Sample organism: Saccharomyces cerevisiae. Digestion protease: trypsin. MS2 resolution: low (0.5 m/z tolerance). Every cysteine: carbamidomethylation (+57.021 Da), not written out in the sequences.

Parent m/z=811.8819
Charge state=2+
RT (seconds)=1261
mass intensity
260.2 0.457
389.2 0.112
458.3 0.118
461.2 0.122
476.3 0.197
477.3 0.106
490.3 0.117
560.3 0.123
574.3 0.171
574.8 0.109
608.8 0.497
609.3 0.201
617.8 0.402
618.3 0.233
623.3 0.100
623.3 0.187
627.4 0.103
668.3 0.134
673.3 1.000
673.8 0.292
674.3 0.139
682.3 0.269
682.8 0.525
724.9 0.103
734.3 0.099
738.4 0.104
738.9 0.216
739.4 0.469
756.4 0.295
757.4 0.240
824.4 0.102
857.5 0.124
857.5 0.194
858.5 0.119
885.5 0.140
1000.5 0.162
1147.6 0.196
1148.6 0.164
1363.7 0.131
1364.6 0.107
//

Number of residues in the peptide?
It has 13 residues.

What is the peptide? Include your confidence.
DLERLEEDFSEIQ
Probability correct: 99%

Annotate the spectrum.
260.2 is y2; 389.2 is y3; 476.3 is y4; 623.3 is y5; 738.4 is y6; 627.4 is b5; 756.4 is b6; 885.5 is b7; 1000.5 is b8; 1147.6 is b9; 574.3 is b9 2+; 617.8 is b10 2+; 1363.7 is b11; 682.3 is b11 2+; 738.9 is b12 2+; 458.3 is y4-H2O; 609.3 is b5-H2O; 608.8 is b10-H2O 2+; 673.3 is b11-H2O 2+; 857.5 is a7; 1148.6 is b9 iso1; 1364.6 is b11 iso1

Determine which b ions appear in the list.
b5, b6, b7, b8, b9, b10, b11 and b12.